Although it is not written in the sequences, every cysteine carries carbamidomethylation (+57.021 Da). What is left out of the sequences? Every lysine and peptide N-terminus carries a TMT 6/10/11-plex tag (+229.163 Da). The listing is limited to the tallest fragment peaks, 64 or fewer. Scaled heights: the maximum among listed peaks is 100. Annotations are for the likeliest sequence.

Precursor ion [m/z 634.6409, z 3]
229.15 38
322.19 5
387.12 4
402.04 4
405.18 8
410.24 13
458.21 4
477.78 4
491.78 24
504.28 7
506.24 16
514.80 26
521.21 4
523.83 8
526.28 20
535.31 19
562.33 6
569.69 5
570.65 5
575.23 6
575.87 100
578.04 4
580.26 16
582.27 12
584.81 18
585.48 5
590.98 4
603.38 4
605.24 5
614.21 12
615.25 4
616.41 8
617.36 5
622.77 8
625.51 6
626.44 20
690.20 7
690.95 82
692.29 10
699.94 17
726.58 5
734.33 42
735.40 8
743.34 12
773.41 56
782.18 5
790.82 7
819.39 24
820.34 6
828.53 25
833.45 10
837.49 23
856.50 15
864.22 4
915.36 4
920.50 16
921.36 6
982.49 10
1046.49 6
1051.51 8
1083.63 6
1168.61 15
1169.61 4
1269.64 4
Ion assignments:
- 229.15: y2
- 410.24: b5++
- 491.78: b6++
- 504.28: y4
- 526.28: b7-H2O++
- 535.31: b7++
- 562.33: b3
- 575.87: b8-H2O++
- 584.81: b8++
- 626.44: b9-H2O++
- 690.20: b4
- 690.95: b10-H2O++
- 699.94: b10++
- 734.33: y6
- 735.40: y6 isotope
- 773.41: b11++
- 819.39: b5
- 820.34: b5 isotope
- 828.53: b12-H2O++
- 833.45: y7
- 837.49: b12++
- 920.50: y8
- 921.36: y8 isotope
- 982.49: b6
- 1051.51: b7-H2O
- 1083.63: y9
- 1168.61: b8
- 1169.61: b8 isotope
- 1269.64: b9
Plausible peptides:
1. TACQEYSVTEFQPL (0.99)
Elemental formula: C81[13C]4H129N18[15N]O28S | Precursor error: -3.7 ppm | Bonds covered: 10 of 13 | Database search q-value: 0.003 | Residues whose order the peaks leave open: T1-C3, P13-L14

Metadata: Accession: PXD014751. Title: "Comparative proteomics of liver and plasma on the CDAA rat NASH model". The analysed material came from Rattus norvegicus. Sample conditions: strain: Han Wistar (RjHan:WI); time: 12 weeks on diet; diet: CDAA and CSAA animals mixed in one TMT plex. Proteins were subjected to digestion with trypsin. Instrument = Orbitrap Fusion Lumos; fragmentation = CID. MS2 resolution: low (0.5 m/z tolerance).